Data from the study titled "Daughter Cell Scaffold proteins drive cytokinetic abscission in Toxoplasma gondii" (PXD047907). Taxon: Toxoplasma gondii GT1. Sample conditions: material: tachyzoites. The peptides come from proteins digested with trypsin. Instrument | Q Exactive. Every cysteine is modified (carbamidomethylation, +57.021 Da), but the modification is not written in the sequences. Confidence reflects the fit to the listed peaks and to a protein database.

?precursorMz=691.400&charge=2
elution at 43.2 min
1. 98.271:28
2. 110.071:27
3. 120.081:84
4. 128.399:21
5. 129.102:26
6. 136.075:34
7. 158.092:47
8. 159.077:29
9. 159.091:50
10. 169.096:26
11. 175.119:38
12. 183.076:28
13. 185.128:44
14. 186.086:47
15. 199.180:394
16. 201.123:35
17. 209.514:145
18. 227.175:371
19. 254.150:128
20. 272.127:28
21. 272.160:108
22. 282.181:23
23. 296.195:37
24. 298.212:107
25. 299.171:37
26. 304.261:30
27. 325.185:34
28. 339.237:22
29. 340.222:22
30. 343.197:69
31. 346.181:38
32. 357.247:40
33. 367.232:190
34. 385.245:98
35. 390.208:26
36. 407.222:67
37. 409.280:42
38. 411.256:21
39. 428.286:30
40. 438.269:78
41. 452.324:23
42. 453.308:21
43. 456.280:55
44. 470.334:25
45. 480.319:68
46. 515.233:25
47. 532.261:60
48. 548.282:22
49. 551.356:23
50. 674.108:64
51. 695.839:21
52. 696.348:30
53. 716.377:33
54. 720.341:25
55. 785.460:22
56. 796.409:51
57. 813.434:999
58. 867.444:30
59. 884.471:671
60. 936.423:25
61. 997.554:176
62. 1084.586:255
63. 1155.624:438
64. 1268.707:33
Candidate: ILASIAPALWGNR
Chance of being right: 0.99
Alternatives: -
Mods: none; Chemical formula: C64H104N18O16; Calculated monoisotopic mass: 1380.7878 Da; Intensity explained: 80%; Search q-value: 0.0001; From protein: DNA replication licensing factor MCM2 (TGGT1_214970, S7W5U3); Position in protein: 539-551; Taxon: Toxoplasma gondii; Observed mass: 1380.785 Da
What each peak is: {"813.434": "y7", "884.471": "y8", "1155.624": "y11", "199.180": "a2", "227.175": "b2", "1084.586": "y10", "367.232": "b4-18", "997.554": "y9", "254.150": "LAS-18 internal", "272.160": "LAS internal", "298.212": "b3", "385.245": "b4", "343.197": "ASIA internal", "480.319": "b5-18", "407.222": "y7^2", "532.261": "y4", "796.409": "y7-17", "159.091": "Imm-W", "158.092": "y1-17", "185.128": "LA internal", "357.247": "a4", "175.119": "y1", "346.181": "y3", "201.123": "SI internal", "716.377": "y6", "1268.707": "y12", "867.444": "y8-17", "159.077": "AS internal", "169.096": "AP internal", "515.233": "y4-17", "282.181": "IAP internal", "551.356": "b6-18"}